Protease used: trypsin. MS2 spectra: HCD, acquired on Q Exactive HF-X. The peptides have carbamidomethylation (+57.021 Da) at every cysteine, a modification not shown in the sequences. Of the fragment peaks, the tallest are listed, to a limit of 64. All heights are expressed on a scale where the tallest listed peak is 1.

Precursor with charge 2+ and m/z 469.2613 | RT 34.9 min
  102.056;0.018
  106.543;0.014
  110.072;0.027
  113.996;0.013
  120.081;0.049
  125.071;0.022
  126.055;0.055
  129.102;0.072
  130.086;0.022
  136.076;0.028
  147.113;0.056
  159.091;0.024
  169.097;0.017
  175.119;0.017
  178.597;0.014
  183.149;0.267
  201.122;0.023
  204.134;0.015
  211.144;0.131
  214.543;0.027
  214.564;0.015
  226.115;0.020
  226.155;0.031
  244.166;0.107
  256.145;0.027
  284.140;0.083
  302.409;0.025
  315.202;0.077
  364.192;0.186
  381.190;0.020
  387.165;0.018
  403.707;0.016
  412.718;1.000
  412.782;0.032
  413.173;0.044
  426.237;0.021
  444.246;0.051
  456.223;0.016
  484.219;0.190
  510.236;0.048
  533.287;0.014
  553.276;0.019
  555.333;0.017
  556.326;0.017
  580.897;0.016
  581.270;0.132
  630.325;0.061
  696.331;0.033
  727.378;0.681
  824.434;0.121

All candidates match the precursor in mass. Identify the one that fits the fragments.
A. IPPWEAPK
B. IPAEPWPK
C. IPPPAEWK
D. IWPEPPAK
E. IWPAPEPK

Result: A, IPPWEAPK. b and y ions that find a matching peak: 10 for A, 7 for B, 7 for C, 4 for D and 4 for E.

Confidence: near certain, 99%
Matched peaks: 102.056: imm E | 129.102: y1-H2O | 130.086: y1-NH3 | 147.113: y1 | 159.091: imm W | 169.097: AP internal | 183.149: a2 | 211.144: b2 | 226.155: y2-H2O | 244.166: y2 | 256.145: PW-CO internal | 284.140: PW internal | 315.202: y3 | 364.192: y6^2+ | 381.190: PPW internal | 387.165: WEA internal | 412.718: y7^2+ | 426.237: y4-H2O | 444.246: y4 | 484.219: PWEA internal | 510.236: PPWE internal | 581.270: PPWEA internal | 630.325: y5 | 727.378: y6 | 824.434: y7